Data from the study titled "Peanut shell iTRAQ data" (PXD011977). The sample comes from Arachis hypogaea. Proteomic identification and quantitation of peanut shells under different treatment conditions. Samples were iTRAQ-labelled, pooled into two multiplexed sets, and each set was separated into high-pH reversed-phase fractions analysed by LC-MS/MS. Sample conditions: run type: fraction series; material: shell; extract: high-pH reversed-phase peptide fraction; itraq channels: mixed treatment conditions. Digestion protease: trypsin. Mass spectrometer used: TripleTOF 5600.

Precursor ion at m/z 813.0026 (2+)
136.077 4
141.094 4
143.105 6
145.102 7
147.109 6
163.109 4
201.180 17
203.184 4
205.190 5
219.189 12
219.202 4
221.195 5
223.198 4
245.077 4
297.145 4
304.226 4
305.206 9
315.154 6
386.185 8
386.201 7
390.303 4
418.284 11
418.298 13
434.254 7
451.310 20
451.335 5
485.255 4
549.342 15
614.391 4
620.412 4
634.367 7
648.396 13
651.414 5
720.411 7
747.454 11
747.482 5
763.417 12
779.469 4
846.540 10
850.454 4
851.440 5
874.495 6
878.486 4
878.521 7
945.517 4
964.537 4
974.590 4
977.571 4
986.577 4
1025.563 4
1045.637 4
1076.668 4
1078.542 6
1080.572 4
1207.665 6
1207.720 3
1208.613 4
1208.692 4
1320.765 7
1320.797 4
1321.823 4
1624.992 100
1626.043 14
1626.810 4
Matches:
1) [+304.2054]-LMVVVQAEK[+304.2054] 0.99
Modified residues: an iTRAQ 8-plex tag on the N-terminus and an iTRAQ 8-plex tag on K9
Chemical formula: C59[13C]14H129N17[15N]2O19S
Theoretical neutral mass: 1623.9843 Da
Precursor mass error: +3.9 ppm
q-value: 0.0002
Neutral mass: 1623.991 Da
Labelled peaks: 390.30 is a1, 418.30 is b1, 451.31 is y1, 549.34 is b2, 620.41 is a3, 634.37 is y3-NH3, 648.40 is b3, 747.48 is b4, 779.47 is y4, 846.54 is b5, 878.52 is y5, 974.59 is b6, 1045.64 is b7, 1076.67 is y7, 1207.72 is y8, 1624.99 is prec